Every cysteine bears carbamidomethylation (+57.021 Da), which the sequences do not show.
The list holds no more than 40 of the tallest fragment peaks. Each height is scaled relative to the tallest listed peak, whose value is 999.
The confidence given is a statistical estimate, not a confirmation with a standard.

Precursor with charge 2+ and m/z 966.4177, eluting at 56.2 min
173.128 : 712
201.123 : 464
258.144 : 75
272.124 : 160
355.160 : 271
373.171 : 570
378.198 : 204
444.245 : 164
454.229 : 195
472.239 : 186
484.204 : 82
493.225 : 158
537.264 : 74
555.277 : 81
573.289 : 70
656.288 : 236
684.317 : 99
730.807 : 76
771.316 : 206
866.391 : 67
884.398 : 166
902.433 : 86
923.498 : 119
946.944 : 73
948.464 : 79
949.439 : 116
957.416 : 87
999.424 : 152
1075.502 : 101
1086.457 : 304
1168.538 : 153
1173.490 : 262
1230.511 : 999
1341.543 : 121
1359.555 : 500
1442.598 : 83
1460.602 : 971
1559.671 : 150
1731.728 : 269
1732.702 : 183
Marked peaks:
378.20 → y4
493.23 → y5 +D
656.29 → y6 +Y
771.32 → y7 +D
884.40 → y8 +L
999.42 → y9 +D
1086.46 → y10 +S
1173.49 → y11 +S
1230.51 → y12 +G
1359.56 → y13 +E
1460.60 → y14 +T
730.81 → y14^2
1559.67 → y15 +V
1731.73 → y17 +GD
201.12 → b2 +TV
258.14 → b3 +G
373.17 → b4 +D
472.24 → b5 +V
573.29 → b6 +T
866.39 → y8-18
1341.54 → y13-18
1442.60 → y14-18
355.16 → b4-18
454.23 → b5-18
555.28 → b6-18
684.32 → b7-18
173.13 → a2
444.25 → a5
957.42 → precursor-18^2
272.12 → VGD internal
First choice: TVGDVTEGSSDLDYDGSSK
Confidence: 0.99
Also possible: n/a
Mods: none; Chemical formula: C78H122N20O37; Error: -3.7 ppm; Explained intensity: 88%; Cleavages seen: 14 of 18; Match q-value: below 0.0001; Observed mass: 1930.821 Da

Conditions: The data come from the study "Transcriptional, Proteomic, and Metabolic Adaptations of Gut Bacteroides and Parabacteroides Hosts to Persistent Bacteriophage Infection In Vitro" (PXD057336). The sample was digested using trypsin. Peptides were fragmented with HCD and the spectra were recorded on Orbitrap Exploris 480.